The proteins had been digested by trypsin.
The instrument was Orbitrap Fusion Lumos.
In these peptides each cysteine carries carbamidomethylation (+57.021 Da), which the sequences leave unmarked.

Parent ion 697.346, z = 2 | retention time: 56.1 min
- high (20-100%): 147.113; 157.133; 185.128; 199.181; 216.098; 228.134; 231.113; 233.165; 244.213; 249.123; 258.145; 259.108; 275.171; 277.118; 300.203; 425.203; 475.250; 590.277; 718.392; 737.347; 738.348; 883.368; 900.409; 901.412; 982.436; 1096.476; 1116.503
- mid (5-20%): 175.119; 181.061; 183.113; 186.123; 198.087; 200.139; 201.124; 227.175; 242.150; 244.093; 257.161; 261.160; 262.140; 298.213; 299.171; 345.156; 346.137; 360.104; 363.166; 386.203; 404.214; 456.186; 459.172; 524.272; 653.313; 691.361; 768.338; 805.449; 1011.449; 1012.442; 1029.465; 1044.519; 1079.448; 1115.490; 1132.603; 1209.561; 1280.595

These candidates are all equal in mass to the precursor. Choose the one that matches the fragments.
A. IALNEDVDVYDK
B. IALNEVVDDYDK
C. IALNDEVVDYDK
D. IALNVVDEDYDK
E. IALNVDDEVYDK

E - IALNVDDEVYDK. Matched fragment ions of the b and y series: 10 for A, 9 for B, 9 for C, 10 for D and 13 for E.

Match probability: 0.99
Fragment matches:
147.11  y1
157.13  a2
185.13  b2
262.14  y2
298.21  b3
299.17  int(ALN)
360.10  int(DDE)
425.20  y3
459.17  int(VDDE)
524.27  y4
653.31  y5
768.34  y6
883.37  y7
982.44  y8
1079.45  y9-NH3
1096.48  y9
1209.56  y10
1280.60  y11
Probable second peptide in the scan: EFSQYFDAEQK, 2+, precursor 696.31. Ions: y2 275.17, b2 277.12, y3 404.21, y4 475.25, y5 590.28, y6 737.35, y7 900.41